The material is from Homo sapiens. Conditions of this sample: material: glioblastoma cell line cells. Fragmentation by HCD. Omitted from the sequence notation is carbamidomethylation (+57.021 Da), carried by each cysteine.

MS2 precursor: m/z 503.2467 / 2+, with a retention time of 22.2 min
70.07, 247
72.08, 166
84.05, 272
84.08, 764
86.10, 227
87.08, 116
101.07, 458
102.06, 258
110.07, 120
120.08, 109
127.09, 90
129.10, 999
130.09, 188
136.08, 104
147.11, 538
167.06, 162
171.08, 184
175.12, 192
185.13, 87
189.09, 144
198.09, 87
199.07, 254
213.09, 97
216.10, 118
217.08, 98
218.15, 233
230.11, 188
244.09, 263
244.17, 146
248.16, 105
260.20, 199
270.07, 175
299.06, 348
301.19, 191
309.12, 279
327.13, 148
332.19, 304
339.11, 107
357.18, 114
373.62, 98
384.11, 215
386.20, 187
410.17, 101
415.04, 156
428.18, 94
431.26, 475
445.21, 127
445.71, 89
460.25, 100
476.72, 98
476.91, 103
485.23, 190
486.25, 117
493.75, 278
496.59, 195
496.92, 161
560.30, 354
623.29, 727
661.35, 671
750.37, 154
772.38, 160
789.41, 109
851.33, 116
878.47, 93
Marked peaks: immonium V 72.08 | immonium E-H2O 84.05 | immonium K-NH3 84.08 | immonium Q 101.07 | a1 102.06 | y1-H2O 129.10 | y1-NH3 130.09 | y1 147.11 | a2 189.09 | b2-H2O 199.07 | b2 217.08 | y2 218.15 | b3-H2O 327.13 | y3 332.19 | y7-H2O++ 386.20 | b4-H2O 428.18 | y4 431.26 | y5 560.30 | y6 661.35 | y7-NH3 772.38 | y7 789.41
Assignment: ESQTEVNAK
How sure: 99%
Elemental formula: C40H68N12O18
Precursor mass error: +1.4 ppm
Matched intensity: 49%
Source protein: Leucine zipper putative tumor suppressor 1 (LZTS1, Q9Y250)
Organism: Homo sapiens
Observed mass: 1004.479 Da
Order not fixed by the main ion series: E1-S2